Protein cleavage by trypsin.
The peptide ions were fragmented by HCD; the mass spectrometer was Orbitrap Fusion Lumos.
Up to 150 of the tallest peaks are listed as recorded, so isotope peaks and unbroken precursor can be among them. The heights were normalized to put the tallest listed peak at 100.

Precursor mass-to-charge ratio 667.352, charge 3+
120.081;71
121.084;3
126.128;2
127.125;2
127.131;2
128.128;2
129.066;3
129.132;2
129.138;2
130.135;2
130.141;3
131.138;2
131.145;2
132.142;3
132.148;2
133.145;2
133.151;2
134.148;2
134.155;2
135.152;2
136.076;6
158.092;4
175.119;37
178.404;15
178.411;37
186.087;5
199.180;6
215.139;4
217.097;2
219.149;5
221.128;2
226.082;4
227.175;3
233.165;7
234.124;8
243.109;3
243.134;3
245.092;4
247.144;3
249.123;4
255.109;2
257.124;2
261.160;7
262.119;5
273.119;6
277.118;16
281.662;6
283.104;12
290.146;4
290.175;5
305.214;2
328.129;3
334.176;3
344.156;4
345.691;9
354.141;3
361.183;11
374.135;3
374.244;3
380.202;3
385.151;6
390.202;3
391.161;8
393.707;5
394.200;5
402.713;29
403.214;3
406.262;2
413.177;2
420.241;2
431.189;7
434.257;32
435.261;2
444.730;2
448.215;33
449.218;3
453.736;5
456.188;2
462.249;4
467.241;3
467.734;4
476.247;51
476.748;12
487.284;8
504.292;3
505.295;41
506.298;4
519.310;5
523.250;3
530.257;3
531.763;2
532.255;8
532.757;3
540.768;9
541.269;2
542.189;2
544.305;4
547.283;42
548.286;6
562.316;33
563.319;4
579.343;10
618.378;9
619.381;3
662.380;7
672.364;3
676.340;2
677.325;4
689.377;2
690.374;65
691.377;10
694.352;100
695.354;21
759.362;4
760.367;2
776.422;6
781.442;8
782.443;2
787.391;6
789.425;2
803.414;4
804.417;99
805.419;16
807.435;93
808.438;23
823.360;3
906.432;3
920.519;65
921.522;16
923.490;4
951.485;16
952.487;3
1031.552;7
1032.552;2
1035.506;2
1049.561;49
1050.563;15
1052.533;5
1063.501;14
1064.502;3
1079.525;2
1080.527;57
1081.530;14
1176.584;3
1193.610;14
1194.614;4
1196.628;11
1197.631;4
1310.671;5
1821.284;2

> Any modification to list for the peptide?
Reportable modification: yes; a TMTpro tag on the N-terminus.

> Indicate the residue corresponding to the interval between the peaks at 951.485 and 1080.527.
Peak-to-peak difference 129.042; matches glutamate (E), residue mass 129.043.

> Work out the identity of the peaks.
120.081 (immonium F); 121.084 (immonium F M+1); 126.128 (tag reporter); 127.125 (tag reporter); 127.131 (tag reporter); 128.128 (tag reporter); 129.066 (internal AG); 129.132 (tag reporter); 129.138 (tag reporter); 130.135 (tag reporter); 130.141 (tag reporter); 131.138 (tag reporter); 131.145 (tag reporter); 132.142 (tag reporter); 132.148 (tag reporter); 133.145 (tag reporter); 133.151 (tag reporter); 134.148 (tag reporter); 134.155 (tag reporter); 135.152 (tag reporter); 158.092 (y1-NH3); 175.119 (y1); 186.087 (internal GQ); 199.180 (internal II-CO); 215.139 (internal EI-CO); 219.149 (internal FV-CO); 227.175 (internal II); 233.165 (internal IF-CO); 234.124 (internal NF-CO); 243.109 (internal QN); 243.134 (internal EI); 247.144 (internal FV); 249.123 (internal FE-CO); 257.124 (internal AGQ); 261.160 (internal IF); 262.119 (internal NF); 273.119 (y2-NH3); 277.118 (internal FE); 290.146 (y2); 305.214 (cleaved tag); 334.176 (internal FVS); 344.156 (y3-NH3); 361.183 (y3); 374.244 (internal IIF); 390.202 (internal FEI); 391.161 (internal NFE); 406.262 (a1); 431.189 (y4-NH3); 434.257 (b1); 435.261 (b1 M+1); 448.215 (y4); 449.218 (y4 M+1); 487.284 (b2-H2O); 505.295 (b2); 506.298 (b2 M+1); 530.257 (y5-NH3); 544.305 (b3-H2O); 547.283 (y5); 548.286 (y5 M+1); 562.316 (b3); 563.319 (b3 M+1); 662.380 (a4); 672.364 (b4-H2O); 676.340 (y6-H2O); 677.325 (y6-NH3); 690.374 (b4); 691.377 (b4 M+1); 694.352 (y6); 695.354 (y6 M+1); 776.422 (a5); 787.391 (b5-NH3); 789.425 (y7-H2O); 804.417 (b5); 805.419 (b5 M+1); 807.435 (y7); 808.438 (y7 M+1); 920.519 (y8); 921.522 (y8 M+1); 923.490 (a6); 951.485 (b6); 952.487 (b6 M+1); 1031.552 (y9-H2O); 1032.552 (y9-H2O M+1); 1049.561 (y9); 1050.563 (y9 M+1); 1052.533 (a7); 1063.501 (b7-NH3); 1064.502 (b7-NH3 M+1); 1080.527 (b7); 1081.530 (b7 M+1); 1176.584 (b8-NH3); 1193.610 (b8); 1194.614 (b8 M+1); 1196.628 (y10); 1197.631 (y10 M+1); 1310.671 (y11)

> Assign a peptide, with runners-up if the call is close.
1) [+304.2071]-EAGQNFEIIFVSADR (99%)

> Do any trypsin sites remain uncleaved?
Missed cleavages: none.

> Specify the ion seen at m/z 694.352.
mz=694.352; ion=y6; description=the last 6 residues (FVSADR), charge 1+

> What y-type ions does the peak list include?
y1, y2, y3, y4, y5, y6, y7, y8, y9, y10 and y11.

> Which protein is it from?
Nucleoredoxin (NXN, Q6DKJ4), residues 224 to 238.